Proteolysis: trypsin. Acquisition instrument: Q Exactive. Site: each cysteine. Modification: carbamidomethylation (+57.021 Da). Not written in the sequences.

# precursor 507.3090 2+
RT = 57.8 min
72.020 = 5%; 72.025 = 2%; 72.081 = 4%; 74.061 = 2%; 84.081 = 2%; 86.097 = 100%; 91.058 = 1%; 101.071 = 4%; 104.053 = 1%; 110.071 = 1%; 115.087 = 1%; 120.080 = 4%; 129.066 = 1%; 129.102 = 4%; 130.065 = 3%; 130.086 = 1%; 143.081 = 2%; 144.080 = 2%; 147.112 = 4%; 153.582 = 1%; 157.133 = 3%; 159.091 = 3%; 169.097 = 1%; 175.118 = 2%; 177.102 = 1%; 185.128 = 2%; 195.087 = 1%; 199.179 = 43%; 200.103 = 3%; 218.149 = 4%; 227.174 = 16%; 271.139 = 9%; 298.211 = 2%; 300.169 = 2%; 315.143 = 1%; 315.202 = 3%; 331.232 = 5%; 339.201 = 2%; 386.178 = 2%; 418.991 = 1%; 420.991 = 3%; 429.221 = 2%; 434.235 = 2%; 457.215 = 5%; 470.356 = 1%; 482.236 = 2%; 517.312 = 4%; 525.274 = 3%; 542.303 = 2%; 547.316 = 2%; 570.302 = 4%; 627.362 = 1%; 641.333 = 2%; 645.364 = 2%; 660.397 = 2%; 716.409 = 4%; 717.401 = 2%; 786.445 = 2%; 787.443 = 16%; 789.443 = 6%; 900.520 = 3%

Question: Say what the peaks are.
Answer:
147.112,y1 +K
218.149,y2 +A
331.232,y3 +L
517.312,y4 +W
645.364,y5 +Q
716.409,y6 +A
787.443,y7 +A
900.520,y8 +L
227.174,b2 +IL
298.211,b3 +A
129.102,y1-H2O
130.086,y1-NH3
199.179,a2
115.087,internal-AA-CO
143.081,internal-AA
157.133,internal-LA-CO
185.128,internal-LA
200.103,internal-AQ
271.139,internal-AAQ
300.169,internal-WL
315.143,internal-QW
386.178,internal-AQW
457.215,internal-AAQW
84.081,immonium K-NH3
86.097,immonium L/I
101.071,immonium Q
159.091,immonium W

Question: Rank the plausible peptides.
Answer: ILAAQWLAK
Chance of being right: 99%

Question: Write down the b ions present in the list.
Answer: b2 and b3.

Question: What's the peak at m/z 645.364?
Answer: m/z 645.364 is y5: the last 5 residues (QWLAK), charge 1+.

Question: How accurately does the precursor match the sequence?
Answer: The mass error is -3.5 ppm, as the calculated m/z is 507.3108.

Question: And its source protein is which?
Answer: HEAT repeat domain-containing protein (NITMOv2_1090, A0A0K2G975), residues 49 to 57.